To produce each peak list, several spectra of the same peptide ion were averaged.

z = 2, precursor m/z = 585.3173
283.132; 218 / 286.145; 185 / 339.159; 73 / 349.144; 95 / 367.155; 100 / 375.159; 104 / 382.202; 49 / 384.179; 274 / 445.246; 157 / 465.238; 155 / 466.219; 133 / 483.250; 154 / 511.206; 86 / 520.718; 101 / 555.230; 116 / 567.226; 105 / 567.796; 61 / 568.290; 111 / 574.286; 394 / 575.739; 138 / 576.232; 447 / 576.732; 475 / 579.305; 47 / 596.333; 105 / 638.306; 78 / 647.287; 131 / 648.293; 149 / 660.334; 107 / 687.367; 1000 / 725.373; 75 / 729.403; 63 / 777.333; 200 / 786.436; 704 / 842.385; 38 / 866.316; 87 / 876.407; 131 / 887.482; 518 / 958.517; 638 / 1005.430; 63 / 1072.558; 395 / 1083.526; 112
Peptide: PNATVLEAQAR (firm)
Chemical formula: C49H84N16O17 | Matched intensity: 58% | Stretches of unproven order: A8-R11
Labelled peaks:
* 367.155 = b4-NH3+
* 384.179 = b4+
* 445.246 = y4+
* 465.238 = b5-H2O+
* 466.219 = b5-NH3+
* 483.250 = b5+
* 574.286 = y5+
* 579.305 = b6-NH3+
* 596.333 = b6+
* 687.367 = y6+
* 725.373 = b7+
* 786.436 = y7+
* 887.482 = y8+
* 958.517 = y9+
* 1072.558 = y10+

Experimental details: The sample under study is from Zea mays. Fragmentation was done with CID.